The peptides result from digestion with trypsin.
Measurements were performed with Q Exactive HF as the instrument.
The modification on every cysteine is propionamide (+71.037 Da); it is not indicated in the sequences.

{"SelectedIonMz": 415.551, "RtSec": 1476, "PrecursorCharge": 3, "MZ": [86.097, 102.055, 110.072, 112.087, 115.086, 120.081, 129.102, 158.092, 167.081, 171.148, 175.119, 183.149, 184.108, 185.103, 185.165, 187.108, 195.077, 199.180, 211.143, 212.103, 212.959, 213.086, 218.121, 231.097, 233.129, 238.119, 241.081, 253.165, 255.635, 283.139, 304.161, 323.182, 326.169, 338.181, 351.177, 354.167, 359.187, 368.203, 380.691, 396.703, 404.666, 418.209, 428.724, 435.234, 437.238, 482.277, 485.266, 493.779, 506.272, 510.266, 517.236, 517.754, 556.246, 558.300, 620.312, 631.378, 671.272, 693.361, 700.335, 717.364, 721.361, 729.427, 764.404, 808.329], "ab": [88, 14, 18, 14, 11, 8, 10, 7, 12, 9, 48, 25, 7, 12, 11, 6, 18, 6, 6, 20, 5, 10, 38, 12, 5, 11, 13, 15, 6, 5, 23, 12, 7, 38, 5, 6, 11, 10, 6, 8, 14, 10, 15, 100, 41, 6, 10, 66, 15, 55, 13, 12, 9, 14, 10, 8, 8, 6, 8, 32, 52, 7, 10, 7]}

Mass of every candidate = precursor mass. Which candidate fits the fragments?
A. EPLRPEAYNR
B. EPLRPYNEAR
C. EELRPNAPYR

C. The b and y ion matches total 2 for A, 2 for B and 11 for C.

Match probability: 99%
Interpreted peaks: {"imm(L/I)": 86.097, "a1": 102.055, "imm(R-NH3)": 112.087, "y1-NH3": 158.092, "y1": 175.119, "PN-CO internal": 184.108, "PN internal": 212.103, "y3++": 218.121, "a2": 231.097, "b2-H2O": 241.081, "b4-H2O++": 255.635, "PNA internal": 283.139, "b5-H2O++": 304.161, "y2": 338.181, "b3-H2O": 354.167, "y6++": 359.187, "RPN internal": 368.203, "b7-H2O++": 396.703, "y3-NH3": 418.209, "y7-NH3++": 428.724, "y3": 435.234, "y7++": 437.238, "y8-NH3++": 485.266, "y8++": 493.779, "y4": 506.272, "b4-H2O": 510.266, "y9++": 558.300, "y5": 620.312, "y6-NH3": 700.335, "y6": 717.364, "b6-H2O": 721.361}